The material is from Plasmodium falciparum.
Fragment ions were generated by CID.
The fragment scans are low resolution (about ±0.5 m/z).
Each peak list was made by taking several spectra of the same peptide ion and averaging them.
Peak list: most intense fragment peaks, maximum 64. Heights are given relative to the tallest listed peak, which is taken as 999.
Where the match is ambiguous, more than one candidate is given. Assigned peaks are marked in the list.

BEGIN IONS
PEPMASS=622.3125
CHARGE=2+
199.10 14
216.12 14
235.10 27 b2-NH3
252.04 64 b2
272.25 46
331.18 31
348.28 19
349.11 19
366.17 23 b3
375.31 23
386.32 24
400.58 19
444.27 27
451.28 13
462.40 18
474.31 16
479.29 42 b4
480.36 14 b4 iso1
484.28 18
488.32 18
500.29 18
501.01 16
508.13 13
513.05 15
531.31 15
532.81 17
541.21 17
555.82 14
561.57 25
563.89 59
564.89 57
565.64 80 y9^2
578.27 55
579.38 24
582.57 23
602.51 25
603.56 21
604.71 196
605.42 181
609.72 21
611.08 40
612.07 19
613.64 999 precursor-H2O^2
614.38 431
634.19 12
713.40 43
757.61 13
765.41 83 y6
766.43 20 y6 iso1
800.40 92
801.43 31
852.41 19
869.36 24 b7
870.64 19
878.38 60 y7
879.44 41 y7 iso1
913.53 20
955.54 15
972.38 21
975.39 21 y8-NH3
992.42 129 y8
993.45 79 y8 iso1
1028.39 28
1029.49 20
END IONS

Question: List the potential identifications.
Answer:
1. NHNIYNINNK: very strong

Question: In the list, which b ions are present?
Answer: b2, b3, b4 and b7.

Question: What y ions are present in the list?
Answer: y6, y7, y8 and y9.

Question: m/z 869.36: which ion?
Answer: What appears at m/z 869.36 is b7, namely the first 7 residues (NHNIYNI), charge 1+.

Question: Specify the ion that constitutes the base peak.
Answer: Peak at m/z 613.64, assigned precursor-H2O^2: the whole peptide after loss of water.